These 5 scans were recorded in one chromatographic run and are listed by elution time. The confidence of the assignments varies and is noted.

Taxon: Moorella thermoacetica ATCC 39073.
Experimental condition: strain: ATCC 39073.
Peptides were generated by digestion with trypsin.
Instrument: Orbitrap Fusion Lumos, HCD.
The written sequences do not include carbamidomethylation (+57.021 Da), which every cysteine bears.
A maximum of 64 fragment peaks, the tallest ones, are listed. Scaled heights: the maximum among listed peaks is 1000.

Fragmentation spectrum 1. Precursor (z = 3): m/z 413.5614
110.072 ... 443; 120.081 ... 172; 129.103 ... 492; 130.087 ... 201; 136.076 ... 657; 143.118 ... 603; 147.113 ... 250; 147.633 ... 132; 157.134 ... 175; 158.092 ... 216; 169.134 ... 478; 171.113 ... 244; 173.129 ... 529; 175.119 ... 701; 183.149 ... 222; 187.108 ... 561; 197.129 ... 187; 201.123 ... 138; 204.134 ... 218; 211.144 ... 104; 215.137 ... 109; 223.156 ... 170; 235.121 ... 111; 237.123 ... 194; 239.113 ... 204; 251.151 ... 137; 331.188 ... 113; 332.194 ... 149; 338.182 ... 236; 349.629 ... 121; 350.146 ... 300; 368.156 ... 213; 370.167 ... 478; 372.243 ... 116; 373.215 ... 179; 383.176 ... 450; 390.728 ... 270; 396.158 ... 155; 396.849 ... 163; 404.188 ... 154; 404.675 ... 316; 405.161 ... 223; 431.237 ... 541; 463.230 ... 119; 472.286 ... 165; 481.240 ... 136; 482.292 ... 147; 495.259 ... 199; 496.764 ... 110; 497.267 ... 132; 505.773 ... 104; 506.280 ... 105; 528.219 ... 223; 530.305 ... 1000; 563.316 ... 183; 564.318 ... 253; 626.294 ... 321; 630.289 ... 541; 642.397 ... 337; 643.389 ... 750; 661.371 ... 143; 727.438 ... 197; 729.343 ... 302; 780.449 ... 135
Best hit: GGLETHIVGQAR selected as M+1
Chance of being right: 0.99
Share of listed intensity explained: 30%
Neutral mass: 1237.662 Da (M+1 peak)
Peak identities:
110.072 ... 443 imm(H); 120.081 ... 172 ?; 129.103 ... 492 ?; 130.087 ... 201 ?; 136.076 ... 657 ?; 143.118 ... 603 ?; 147.113 ... 250 ?; 147.633 ... 132 ?; 157.134 ... 175 ?; 158.092 ... 216 y1-NH3; 169.134 ... 478 ?; 171.113 ... 244 ?; 173.129 ... 529 ?; 175.119 ... 701 y1; 183.149 ... 222 ?; 187.108 ... 561 ?; 197.129 ... 187 ?; 201.123 ... 138 ?; 204.134 ... 218 ?; 211.144 ... 104 ?; 215.137 ... 109 ?; 223.156 ... 170 ?; 235.121 ... 111 ?; 237.123 ... 194 ?; 239.113 ... 204 ?; 251.151 ... 137 ?; 331.188 ... 113 ?; 332.194 ... 149 ?; 338.182 ... 236 ?; 349.629 ... 121 ?; 350.146 ... 300 int ETH-H2O; 368.156 ... 213 int ETH; 370.167 ... 478 ?; 372.243 ... 116 ?; 373.215 ... 179 ?; 383.176 ... 450 ?; 390.728 ... 270 y7++; 396.158 ... 155 ?; 396.849 ... 163 ?; 404.188 ... 154 ?; 404.675 ... 316 ?; 405.161 ... 223 ?; 431.237 ... 541 y4; 463.230 ... 119 ?; 472.286 ... 165 ?; 481.240 ... 136 int LETH; 482.292 ... 147 ?; 495.259 ... 199 ?; 496.764 ... 110 b10++; 497.267 ... 132 b10++ iso1; 505.773 ... 104 y9++; 506.280 ... 105 y9++ iso1; 528.219 ... 223 ?; 530.305 ... 1000 y5; 563.316 ... 183 ?; 564.318 ... 253 ?; 626.294 ... 321 ?; 630.289 ... 541 ?; 642.397 ... 337 ?; 643.389 ... 750 y6; 661.371 ... 143 ?; 727.438 ... 197 ?; 729.343 ... 302 ?; 780.449 ... 135 y7

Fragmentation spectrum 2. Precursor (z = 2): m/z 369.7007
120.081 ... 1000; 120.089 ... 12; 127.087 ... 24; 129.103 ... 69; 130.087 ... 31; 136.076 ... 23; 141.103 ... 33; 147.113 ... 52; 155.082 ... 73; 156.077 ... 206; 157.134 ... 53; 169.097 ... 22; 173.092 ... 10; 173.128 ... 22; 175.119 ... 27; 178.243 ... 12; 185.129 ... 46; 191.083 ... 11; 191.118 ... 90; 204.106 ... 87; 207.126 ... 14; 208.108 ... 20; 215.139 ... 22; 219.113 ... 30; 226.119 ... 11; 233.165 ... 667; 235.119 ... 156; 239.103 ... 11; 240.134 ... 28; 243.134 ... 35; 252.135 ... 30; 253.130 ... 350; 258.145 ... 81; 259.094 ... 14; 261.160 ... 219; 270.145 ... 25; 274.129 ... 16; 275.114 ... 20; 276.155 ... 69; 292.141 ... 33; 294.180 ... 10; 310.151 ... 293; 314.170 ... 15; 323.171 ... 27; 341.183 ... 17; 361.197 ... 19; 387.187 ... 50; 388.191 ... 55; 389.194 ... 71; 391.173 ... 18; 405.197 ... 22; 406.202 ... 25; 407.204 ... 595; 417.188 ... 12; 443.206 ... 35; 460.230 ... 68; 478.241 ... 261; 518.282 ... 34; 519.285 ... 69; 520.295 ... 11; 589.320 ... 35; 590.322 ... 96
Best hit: FLAPGPH
Chance of being right: 0.98
Share of listed intensity explained: 76%
Neutral mass: 737.387 Da
Termini: one end was not made by the enzyme
Peak identities:
120.081 ... 1000 imm(F); 120.089 ... 12 ?; 127.087 ... 24 int PG-CO; 129.103 ... 69 ?; 130.087 ... 31 ?; 136.076 ... 23 ?; 141.103 ... 33 int AP-CO; 147.113 ... 52 ?; 155.082 ... 73 int PG; 156.077 ... 206 y1; 157.134 ... 53 int LA-CO; 169.097 ... 22 int AP; 173.092 ... 10 ?; 173.128 ... 22 ?; 175.119 ... 27 ?; 178.243 ... 12 ?; 185.129 ... 46 int LA; 191.083 ... 11 ?; 191.118 ... 90 ?; 204.106 ... 87 y4++; 207.126 ... 14 ?; 208.108 ... 20 ?; 215.139 ... 22 ?; 219.113 ... 30 ?; 226.119 ... 11 int APG; 233.165 ... 667 a2; 235.119 ... 156 y2-H2O; 239.103 ... 11 ?; 240.134 ... 28 ?; 243.134 ... 35 ?; 252.135 ... 30 int PGP; 253.130 ... 350 y2; 258.145 ... 81 ?; 259.094 ... 14 ?; 261.160 ... 219 b2; 270.145 ... 25 ?; 274.129 ... 16 ?; 275.114 ... 20 ?; 276.155 ... 69 ?; 292.141 ... 33 y3-H2O; 294.180 ... 10 ?; 310.151 ... 293 y3; 314.170 ... 15 ?; 323.171 ... 27 int APGP; 341.183 ... 17 ?; 361.197 ... 19 ?; 387.187 ... 50 ?; 388.191 ... 55 ?; 389.194 ... 71 y4-H2O; 391.173 ... 18 ?; 405.197 ... 22 ?; 406.202 ... 25 ?; 407.204 ... 595 y4; 417.188 ... 12 ?; 443.206 ... 35 ?; 460.230 ... 68 ?; 478.241 ... 261 y5; 518.282 ... 34 ?; 519.285 ... 69 ?; 520.295 ... 11 ?; 589.320 ... 35 ?; 590.322 ... 96 ?

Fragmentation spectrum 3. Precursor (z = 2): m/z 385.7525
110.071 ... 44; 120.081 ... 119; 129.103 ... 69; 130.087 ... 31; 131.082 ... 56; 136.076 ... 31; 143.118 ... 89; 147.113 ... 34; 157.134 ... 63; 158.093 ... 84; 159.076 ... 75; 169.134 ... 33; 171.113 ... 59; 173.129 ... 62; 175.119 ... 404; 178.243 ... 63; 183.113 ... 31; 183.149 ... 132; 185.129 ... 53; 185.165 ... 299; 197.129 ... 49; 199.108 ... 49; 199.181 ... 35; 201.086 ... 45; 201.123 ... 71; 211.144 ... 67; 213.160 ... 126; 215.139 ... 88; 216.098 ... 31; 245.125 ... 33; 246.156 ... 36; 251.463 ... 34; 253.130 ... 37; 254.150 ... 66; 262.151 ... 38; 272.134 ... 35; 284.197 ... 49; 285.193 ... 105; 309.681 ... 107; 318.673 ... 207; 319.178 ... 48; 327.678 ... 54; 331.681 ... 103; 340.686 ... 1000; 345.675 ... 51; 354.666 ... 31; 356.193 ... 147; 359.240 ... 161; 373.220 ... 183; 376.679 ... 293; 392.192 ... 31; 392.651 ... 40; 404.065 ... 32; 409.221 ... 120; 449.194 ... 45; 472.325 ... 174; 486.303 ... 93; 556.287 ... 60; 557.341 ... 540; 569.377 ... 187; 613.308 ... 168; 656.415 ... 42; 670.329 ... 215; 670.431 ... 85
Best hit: LSPLLAR selected as M+1
Chance of being right: 0.99
Share of listed intensity explained: 19%
Neutral mass: 769.490 Da (M+1 peak)
Peak identities:
110.071 ... 44 ?; 120.081 ... 119 ?; 129.103 ... 69 ?; 130.087 ... 31 ?; 131.082 ... 56 ?; 136.076 ... 31 ?; 143.118 ... 89 ?; 147.113 ... 34 ?; 157.134 ... 63 ?; 158.093 ... 84 y1-NH3; 159.076 ... 75 ?; 169.134 ... 33 ?; 171.113 ... 59 ?; 173.129 ... 62 a2; 175.119 ... 404 y1; 178.243 ... 63 ?; 183.113 ... 31 b2-H2O; 183.149 ... 132 ?; 185.129 ... 53 ?; 185.165 ... 299 ?; 197.129 ... 49 ?; 199.108 ... 49 ?; 199.181 ... 35 ?; 201.086 ... 45 ?; 201.123 ... 71 b2; 211.144 ... 67 ?; 213.160 ... 126 ?; 215.139 ... 88 ?; 216.098 ... 31 ?; 245.125 ... 33 ?; 246.156 ... 36 y2; 251.463 ... 34 ?; 253.130 ... 37 ?; 254.150 ... 66 ?; 262.151 ... 38 ?; 272.134 ... 35 ?; 284.197 ... 49 ?; 285.193 ... 105 y5++; 309.681 ... 107 ?; 318.673 ... 207 ?; 319.178 ... 48 ?; 327.678 ... 54 ?; 331.681 ... 103 ?; 340.686 ... 1000 ?; 345.675 ... 51 ?; 354.666 ... 31 ?; 356.193 ... 147 ?; 359.240 ... 161 y3; 373.220 ... 183 ?; 376.679 ... 293 ?; 392.192 ... 31 ?; 392.651 ... 40 ?; 404.065 ... 32 ?; 409.221 ... 120 ?; 449.194 ... 45 ?; 472.325 ... 174 y4; 486.303 ... 93 ?; 556.287 ... 60 ?; 557.341 ... 540 ?; 569.377 ... 187 y5; 613.308 ... 168 ?; 656.415 ... 42 y6; 670.329 ... 215 ?; 670.431 ... 85 ?

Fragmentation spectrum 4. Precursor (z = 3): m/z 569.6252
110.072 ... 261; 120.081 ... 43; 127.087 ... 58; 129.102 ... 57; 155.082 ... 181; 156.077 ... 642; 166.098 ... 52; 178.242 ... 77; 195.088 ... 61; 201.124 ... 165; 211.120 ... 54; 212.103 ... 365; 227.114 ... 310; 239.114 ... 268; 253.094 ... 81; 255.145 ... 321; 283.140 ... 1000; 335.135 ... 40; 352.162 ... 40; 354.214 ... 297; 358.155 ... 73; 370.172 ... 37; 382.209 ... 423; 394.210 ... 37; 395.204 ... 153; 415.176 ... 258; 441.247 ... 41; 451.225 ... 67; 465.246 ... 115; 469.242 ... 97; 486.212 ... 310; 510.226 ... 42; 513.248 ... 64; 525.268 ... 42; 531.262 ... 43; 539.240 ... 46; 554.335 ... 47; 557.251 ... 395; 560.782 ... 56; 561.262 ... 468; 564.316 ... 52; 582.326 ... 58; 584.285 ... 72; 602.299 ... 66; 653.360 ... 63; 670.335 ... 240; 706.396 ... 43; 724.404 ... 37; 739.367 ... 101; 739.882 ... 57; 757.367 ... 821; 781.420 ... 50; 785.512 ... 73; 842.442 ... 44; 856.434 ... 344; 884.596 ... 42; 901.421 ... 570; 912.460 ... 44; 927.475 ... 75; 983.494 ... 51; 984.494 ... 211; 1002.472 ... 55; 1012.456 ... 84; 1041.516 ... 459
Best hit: DLGDKPTHFLSYGQK selected as M+1
Chance of being right: 0.35
Lower-ranked matches: MPGDLPGLARRACHR (prob. 0.20); something else (prob. 0.45)
Different peptides fit this precursor.
Neutral mass: 1705.854 Da (M+1 peak)
Peak identities (best match):
110.072 ... 261 imm(H); 120.081 ... 43 imm(F); 127.087 ... 58 ?; 129.102 ... 57 y1-H2O; 155.082 ... 181 ?; 156.077 ... 642 ?; 166.098 ... 52 ?; 178.242 ... 77 ?; 195.088 ... 61 ?; 201.124 ... 165 a2; 211.120 ... 54 ?; 212.103 ... 365 ?; 227.114 ... 310 ?; 239.114 ... 268 ?; 253.094 ... 81 ?; 255.145 ... 321 ?; 283.140 ... 1000 ?; 335.135 ... 40 ?; 352.162 ... 40 ?; 354.214 ... 297 ?; 358.155 ... 73 ?; 370.172 ... 37 ?; 382.209 ... 423 ?; 394.210 ... 37 ?; 395.204 ... 153 ?; 415.176 ... 258 ?; 441.247 ... 41 ?; 451.225 ... 67 ?; 465.246 ... 115 ?; 469.242 ... 97 ?; 486.212 ... 310 ?; 510.226 ... 42 ?; 513.248 ... 64 ?; 525.268 ... 42 ?; 531.262 ... 43 ?; 539.240 ... 46 ?; 554.335 ... 47 ?; 557.251 ... 395 ?; 560.782 ... 56 ?; 561.262 ... 468 ?; 564.316 ... 52 ?; 582.326 ... 58 ?; 584.285 ... 72 ?; 602.299 ... 66 ?; 653.360 ... 63 y11++; 670.335 ... 240 ?; 706.396 ... 43 ?; 724.404 ... 37 ?; 739.367 ... 101 y13++; 739.882 ... 57 ?; 757.367 ... 821 ?; 781.420 ... 50 ?; 785.512 ... 73 ?; 842.442 ... 44 y7; 856.434 ... 344 ?; 884.596 ... 42 ?; 901.421 ... 570 ?; 912.460 ... 44 ?; 927.475 ... 75 ?; 983.494 ... 51 ?; 984.494 ... 211 ?; 1002.472 ... 55 ?; 1012.456 ... 84 ?; 1041.516 ... 459 ?

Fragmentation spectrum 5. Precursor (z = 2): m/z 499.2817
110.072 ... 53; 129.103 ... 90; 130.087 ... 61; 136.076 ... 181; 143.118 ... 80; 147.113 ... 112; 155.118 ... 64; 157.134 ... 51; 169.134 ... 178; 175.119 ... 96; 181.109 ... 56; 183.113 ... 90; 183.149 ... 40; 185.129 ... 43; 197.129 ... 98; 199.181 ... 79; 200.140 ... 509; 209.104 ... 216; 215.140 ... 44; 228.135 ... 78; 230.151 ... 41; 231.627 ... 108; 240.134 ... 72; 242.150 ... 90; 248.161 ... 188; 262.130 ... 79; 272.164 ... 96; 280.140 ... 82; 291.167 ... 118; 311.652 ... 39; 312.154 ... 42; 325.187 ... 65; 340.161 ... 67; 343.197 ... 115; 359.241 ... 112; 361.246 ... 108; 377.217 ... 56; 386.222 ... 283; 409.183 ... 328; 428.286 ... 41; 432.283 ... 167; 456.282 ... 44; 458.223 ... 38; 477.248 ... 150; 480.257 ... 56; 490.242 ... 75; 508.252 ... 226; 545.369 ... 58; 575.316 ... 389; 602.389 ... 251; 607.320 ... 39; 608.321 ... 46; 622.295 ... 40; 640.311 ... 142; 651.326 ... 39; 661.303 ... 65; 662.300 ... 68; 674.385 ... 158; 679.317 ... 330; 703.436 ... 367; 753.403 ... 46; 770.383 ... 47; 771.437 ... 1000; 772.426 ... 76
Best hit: LLYAYPTR selected as M+1
Chance of being right: 0.45
Lower-ranked matches: something else (prob. 0.55)
Neutral mass: 996.549 Da (M+1 peak)
Peak identities:
110.072 ... 53 ?; 129.103 ... 90 ?; 130.087 ... 61 ?; 136.076 ... 181 imm(Y); 143.118 ... 80 ?; 147.113 ... 112 ?; 155.118 ... 64 ?; 157.134 ... 51 ?; 169.134 ... 178 ?; 175.119 ... 96 y1; 181.109 ... 56 ?; 183.113 ... 90 ?; 183.149 ... 40 ?; 185.129 ... 43 ?; 197.129 ... 98 ?; 199.181 ... 79 a2; 200.140 ... 509 ?; 209.104 ... 216 ?; 215.140 ... 44 ?; 228.135 ... 78 ?; 230.151 ... 41 ?; 231.627 ... 108 ?; 240.134 ... 72 ?; 242.150 ... 90 ?; 248.161 ... 188 ?; 262.130 ... 79 ?; 272.164 ... 96 ?; 280.140 ... 82 ?; 291.167 ... 118 ?; 311.652 ... 39 ?; 312.154 ... 42 ?; 325.187 ... 65 ?; 340.161 ... 67 ?; 343.197 ... 115 ?; 359.241 ... 112 ?; 361.246 ... 108 ?; 377.217 ... 56 ?; 386.222 ... 283 ?; 409.183 ... 328 ?; 428.286 ... 41 ?; 432.283 ... 167 ?; 456.282 ... 44 ?; 458.223 ... 38 ?; 477.248 ... 150 ?; 480.257 ... 56 ?; 490.242 ... 75 ?; 508.252 ... 226 ?; 545.369 ... 58 ?; 575.316 ... 389 ?; 602.389 ... 251 ?; 607.320 ... 39 y5; 608.321 ... 46 y5 iso1; 622.295 ... 40 ?; 640.311 ... 142 ?; 651.326 ... 39 ?; 661.303 ... 65 ?; 662.300 ... 68 ?; 674.385 ... 158 ?; 679.317 ... 330 ?; 703.436 ... 367 ?; 753.403 ... 46 ?; 770.383 ... 47 y6; 771.437 ... 1000 ?; 772.426 ... 76 ?